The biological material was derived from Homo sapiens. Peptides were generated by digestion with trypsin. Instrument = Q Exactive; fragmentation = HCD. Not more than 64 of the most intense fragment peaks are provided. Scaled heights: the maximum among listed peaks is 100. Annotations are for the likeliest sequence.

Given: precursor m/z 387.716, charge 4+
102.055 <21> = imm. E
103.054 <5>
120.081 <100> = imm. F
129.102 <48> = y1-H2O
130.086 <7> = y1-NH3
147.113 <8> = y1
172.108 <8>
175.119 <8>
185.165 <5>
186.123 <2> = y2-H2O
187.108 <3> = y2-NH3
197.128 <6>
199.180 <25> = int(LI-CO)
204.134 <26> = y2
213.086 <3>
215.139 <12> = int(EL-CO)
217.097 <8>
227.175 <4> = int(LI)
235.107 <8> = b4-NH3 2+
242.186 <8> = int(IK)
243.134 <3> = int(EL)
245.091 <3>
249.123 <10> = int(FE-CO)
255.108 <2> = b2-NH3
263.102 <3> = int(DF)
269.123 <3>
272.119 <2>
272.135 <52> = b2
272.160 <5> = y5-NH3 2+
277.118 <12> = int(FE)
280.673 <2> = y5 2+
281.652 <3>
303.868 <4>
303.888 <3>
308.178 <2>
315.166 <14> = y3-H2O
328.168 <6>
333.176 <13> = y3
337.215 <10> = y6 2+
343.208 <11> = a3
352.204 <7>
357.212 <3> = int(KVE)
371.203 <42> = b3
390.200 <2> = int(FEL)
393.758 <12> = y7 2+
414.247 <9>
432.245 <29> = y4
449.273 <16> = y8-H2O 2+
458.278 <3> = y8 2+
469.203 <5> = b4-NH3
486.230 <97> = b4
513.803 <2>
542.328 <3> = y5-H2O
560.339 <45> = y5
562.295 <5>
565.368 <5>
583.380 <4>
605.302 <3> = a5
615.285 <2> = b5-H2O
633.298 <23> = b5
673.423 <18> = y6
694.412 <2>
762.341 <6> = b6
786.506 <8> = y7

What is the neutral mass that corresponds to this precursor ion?
1546.835 Da. Working: subtract the proton mass 1.00728 from the m/z, then multiply by 4.

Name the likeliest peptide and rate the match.
RDVDFELIKVEGK (near certain)

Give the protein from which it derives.
T-complex protein 1 subunit epsilon (CCT5, P48643), residues 202 to 214.

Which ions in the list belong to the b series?
b2, b3, b4, b5 and b6.

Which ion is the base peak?
m/z 120.081 is identified as imm. F, representing the immonium ion of phenylalanine.

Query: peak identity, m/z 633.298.
What appears at m/z 633.298 is b5, namely the first 5 residues (RDVDF), charge 1+.